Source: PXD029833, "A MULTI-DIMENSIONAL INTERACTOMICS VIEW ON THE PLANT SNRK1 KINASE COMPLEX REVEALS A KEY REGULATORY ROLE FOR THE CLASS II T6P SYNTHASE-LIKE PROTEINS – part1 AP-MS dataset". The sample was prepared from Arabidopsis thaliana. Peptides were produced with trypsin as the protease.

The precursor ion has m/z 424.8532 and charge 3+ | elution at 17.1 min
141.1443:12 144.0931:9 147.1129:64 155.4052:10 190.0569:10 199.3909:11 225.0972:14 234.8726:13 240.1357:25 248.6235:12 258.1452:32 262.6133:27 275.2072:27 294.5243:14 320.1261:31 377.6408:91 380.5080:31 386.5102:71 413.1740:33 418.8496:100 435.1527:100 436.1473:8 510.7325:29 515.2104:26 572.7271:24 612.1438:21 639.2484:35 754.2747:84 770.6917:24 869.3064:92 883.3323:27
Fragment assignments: 147.1129 = y1 | 275.2072 = y2 | 510.7325 = y8++ | 386.5102 = y9+++ | 262.6133 = b4++ | 639.2484 = b5 | 320.1261 = b5++ | 754.2747 = b6 | 377.6408 = b6++ | 869.3064 = b7 | 435.1527 = b7++ | 225.0972 = a2 | 418.8496 = p-H2O+++ | 240.1357 = int(EK-H2O) | 258.1452 = int(EK)
Proposed peptide: DHRDDDDEKK - 0.99
Mods: none; Calculated monoisotopic mass: 1271.5378 Da; Precursor error: -0.0 ppm; Share of listed intensity explained: 74%; Bonds covered: 8 of 9; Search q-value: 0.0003; Order not fixed by the main ion series: R3-D4